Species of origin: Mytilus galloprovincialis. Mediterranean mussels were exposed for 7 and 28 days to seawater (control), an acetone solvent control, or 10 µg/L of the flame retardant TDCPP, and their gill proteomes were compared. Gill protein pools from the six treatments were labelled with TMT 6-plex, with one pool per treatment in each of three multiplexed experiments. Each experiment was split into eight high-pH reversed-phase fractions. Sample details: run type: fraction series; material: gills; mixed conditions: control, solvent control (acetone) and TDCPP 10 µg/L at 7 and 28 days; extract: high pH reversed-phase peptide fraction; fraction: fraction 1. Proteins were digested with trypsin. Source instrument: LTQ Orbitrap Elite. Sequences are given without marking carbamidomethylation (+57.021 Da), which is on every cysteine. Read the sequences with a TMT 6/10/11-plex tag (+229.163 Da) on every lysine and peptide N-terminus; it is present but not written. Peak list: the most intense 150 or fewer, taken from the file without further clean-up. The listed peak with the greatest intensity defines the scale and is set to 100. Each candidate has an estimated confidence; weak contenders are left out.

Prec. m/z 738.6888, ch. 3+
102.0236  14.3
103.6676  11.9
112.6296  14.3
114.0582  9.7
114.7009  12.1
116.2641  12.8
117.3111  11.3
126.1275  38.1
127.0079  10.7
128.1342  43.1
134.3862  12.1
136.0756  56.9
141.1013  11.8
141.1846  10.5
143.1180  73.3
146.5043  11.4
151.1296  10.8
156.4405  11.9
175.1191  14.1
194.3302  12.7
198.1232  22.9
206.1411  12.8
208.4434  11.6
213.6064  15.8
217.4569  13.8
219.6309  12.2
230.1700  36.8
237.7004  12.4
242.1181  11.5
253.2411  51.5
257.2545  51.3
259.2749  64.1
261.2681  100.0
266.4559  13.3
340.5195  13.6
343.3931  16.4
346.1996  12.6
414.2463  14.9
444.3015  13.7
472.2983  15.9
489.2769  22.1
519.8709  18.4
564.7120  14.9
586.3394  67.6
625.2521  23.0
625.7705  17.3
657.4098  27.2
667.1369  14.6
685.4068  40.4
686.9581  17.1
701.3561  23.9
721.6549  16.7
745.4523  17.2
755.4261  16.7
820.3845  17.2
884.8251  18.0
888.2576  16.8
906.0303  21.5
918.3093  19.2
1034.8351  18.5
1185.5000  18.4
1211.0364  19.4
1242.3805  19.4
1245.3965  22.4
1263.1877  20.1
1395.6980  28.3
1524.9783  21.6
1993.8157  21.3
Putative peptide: EINVYGNDYDTPDGTGVR 70%; alternatively ELNVYGNDYDTPDGTGVR 20%
Measured neutral mass: 2213.045 Da
Peak identities (top candidate): 175.1191 -> y1, 489.2769 -> y5, 701.3561 -> y7, 472.2983 -> b2, 586.3394 -> b3, 685.4068 -> b4, 414.2463 -> y4-H2O, 444.3015 -> a2, 657.4098 -> a4, 136.0756 -> imm Y, 230.1700 -> cleaved tag, 126.1275 -> tag reporter, 128.1342 -> tag reporter